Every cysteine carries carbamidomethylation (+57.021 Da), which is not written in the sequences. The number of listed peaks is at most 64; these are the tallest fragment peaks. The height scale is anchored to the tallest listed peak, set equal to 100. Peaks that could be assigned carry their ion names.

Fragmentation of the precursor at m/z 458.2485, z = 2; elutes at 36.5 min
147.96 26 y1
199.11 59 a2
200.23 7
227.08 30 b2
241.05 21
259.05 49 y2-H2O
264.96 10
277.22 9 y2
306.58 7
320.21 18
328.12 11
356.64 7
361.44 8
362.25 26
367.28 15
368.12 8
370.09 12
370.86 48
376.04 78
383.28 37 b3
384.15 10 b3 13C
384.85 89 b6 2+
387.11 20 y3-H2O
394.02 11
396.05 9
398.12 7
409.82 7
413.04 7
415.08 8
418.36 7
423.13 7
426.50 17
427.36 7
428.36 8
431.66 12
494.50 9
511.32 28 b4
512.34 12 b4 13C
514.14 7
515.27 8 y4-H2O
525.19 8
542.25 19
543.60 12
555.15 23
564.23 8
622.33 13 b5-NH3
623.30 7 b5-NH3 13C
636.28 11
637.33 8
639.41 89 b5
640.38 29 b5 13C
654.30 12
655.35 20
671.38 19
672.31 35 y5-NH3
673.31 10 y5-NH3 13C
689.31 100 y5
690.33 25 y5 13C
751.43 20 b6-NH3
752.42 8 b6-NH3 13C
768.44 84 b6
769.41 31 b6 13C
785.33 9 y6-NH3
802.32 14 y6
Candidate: LLRQQEE
Probability: 99%
PTMs: none
Elemental formula: C38H66N12O14
Theoretical neutral mass: 914.4821 Da
Matched intensity: 61%
Bond coverage: 6 of 6
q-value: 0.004
Residues the ladder does not order: none

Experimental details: The sample was taken from Schizosaccharomyces pombe OY26. Experimental condition: strain: oy26; material: whole cell lysate; extract: in-gel digest with GluC. Enzyme: Glu-C. Which instrument and fragmentation? LTQ Orbitrap Elite and CID. MS2 resolution: low (0.5 m/z tolerance).